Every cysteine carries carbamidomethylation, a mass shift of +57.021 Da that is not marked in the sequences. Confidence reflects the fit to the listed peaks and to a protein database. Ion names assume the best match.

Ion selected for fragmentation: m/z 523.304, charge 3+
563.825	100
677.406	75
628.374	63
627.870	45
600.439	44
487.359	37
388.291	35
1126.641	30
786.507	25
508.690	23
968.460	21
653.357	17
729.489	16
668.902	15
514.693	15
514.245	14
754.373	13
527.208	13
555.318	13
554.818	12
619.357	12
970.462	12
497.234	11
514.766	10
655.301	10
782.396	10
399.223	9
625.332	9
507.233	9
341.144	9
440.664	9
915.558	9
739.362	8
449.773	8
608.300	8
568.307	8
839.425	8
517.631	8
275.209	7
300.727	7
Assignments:
- y10²⁺, 563.825
- y12²⁺, 677.406
- y11²⁺ 13C, 628.374
- y11²⁺, 627.870
- y5, 600.439
- y4, 487.359
- y3, 388.291
- y10, 1126.641
- y7, 786.507
- b9, 968.460
- b6, 653.357
- y6, 729.489
- y12-NH3²⁺, 668.902
- PNEGE internal, 527.208
- y10-NH3²⁺, 555.318
- y10-H2O²⁺, 554.818
- y11-NH3²⁺, 619.357
- b7, 782.396
- GEIV internal, 399.223
- PNE internal, 341.144
- y8, 915.558
- y8-NH3²⁺, 449.773
- b8, 839.425
- precursor-NH3³⁺, 517.631
- y2, 275.209
- y5²⁺, 300.727
Leading candidate: DVVKPNEGEIVIKK
How sure: 99%
Monoisotopic mass: 1566.8981 Da | Backbone bonds with an ion: 10 of 13 | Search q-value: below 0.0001 | Measured neutral mass: 1566.890 Da

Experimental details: The sample comes from Flavobacterium sp. F52. Recorded for this sample: strain: DSM2064 (UW101); material: whole cells; medium: minimal A medium with xyloglucan. The proteins had been digested by trypsin. The data come from Orbitrap Fusion.